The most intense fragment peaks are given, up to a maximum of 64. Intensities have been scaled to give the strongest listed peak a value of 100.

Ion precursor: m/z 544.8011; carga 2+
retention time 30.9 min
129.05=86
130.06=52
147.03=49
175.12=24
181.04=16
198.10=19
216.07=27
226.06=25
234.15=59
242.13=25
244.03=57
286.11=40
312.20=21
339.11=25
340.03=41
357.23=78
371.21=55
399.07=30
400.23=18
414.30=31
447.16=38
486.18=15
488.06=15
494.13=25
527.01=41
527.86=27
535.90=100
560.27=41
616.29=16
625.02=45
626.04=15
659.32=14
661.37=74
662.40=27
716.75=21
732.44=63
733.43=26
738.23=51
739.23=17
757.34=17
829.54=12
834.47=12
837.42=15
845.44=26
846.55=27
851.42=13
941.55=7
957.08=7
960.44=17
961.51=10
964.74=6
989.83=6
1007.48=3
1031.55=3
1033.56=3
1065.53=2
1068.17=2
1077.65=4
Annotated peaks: 147.03 -> y1 +K; 234.15 -> y2 +S; 447.16 -> y4 +NV; 560.27 -> y5 +L; 661.37 -> y6 +T; 732.44 -> y7 +A; 845.44 -> y8 +L; 960.44 -> y9 +D; 244.03 -> b2 +QD; 357.23 -> b3 +L; 129.05 -> y1-H2O; 226.06 -> b2-H2O; 339.11 -> b3-H2O; 340.03 -> b3-NH3; 837.42 -> b8-H2O; 216.07 -> a2 or y2-H2O; 535.90 -> prec-H2O(2+); 662.40 -> y6+i; 733.43 -> y7+i; 961.51 -> y9+i
Top candidate: QDLATLNVSK (very strong)
Calculated monoisotopic mass: 1087.5873 Da
Matched intensity: 54%
Bond coverage: 8 of 9

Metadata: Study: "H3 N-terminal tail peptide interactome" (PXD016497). The origin of the sample is Xenopus laevis. Sample details: material: egg extract; extract: biotinylated H3.3 N-terminal tail peptide pull-down, streptavidin beads. Proteins were digested with trypsin. Instrument = Orbitrap Fusion; fragmentation = HCD. Fragment m/z values are accurate only to about 0.5.